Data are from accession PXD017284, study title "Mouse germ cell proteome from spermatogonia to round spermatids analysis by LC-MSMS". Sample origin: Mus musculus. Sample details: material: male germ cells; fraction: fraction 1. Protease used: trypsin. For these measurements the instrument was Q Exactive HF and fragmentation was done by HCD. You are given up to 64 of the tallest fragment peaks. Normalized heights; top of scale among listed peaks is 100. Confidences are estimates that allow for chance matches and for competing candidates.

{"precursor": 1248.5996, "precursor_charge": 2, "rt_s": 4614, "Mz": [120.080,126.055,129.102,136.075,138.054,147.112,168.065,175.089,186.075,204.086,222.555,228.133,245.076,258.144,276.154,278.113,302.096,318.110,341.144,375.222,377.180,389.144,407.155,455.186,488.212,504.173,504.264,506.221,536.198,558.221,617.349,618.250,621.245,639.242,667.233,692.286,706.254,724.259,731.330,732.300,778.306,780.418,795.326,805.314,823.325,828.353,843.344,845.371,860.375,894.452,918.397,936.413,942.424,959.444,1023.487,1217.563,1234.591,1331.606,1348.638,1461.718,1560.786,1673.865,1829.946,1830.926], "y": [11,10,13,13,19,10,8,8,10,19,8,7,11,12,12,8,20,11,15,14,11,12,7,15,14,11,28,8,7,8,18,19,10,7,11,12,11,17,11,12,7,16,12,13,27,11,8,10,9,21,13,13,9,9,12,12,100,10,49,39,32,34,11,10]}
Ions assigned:
147.112: y(1) +K
276.154: y(2) +E
375.222: y(3) +V
504.264: y(4) +E
617.349: y(5) +I
780.418: y(6) +Y
894.452: y(7) +N
1023.487: y(8) +E
1234.591: y(10) +PN
1348.638: y(11) +N
1461.718: y(12) +L
1560.786: y(13) +V
1673.865: y(14) +I
1829.946: y(16) +GV
318.110: b(3) +AMD
504.173: b(5) +EG
667.233: b(6) +Y
724.259: b(7) +G
823.325: b(8) +V
936.413: b(9) +I
129.102: y(1)-H2O
258.144: y(2)-H2O
1217.563: y(10)-NH3
1331.606: y(11)-NH3
706.254: b(7)-H2O
805.314: b(8)-H2O
918.397: b(9)-H2O
175.089: a(2)
639.242: a(6)
795.326: a(8)
228.133: int LN
245.076: int DE
278.113: int NY
302.096: int DEG
341.144: int PNE
377.180: int GYGV
389.144: int ENY-H2O
407.155: int ENY
455.186: int NPNE
618.250: int PNENY
731.330: int PNENYI
136.075: Imm-Y
Best hit: AMDEGYGVIVLNPNENYIEVEK - almost certain, 99%
Formula: C110H170N26O38S; Monoisotopic mass: 2495.1890 Da; Mass error: -1.7 ppm; Share of listed intensity explained: 77%; Bond coverage: 17 of 21; Species: Mus musculus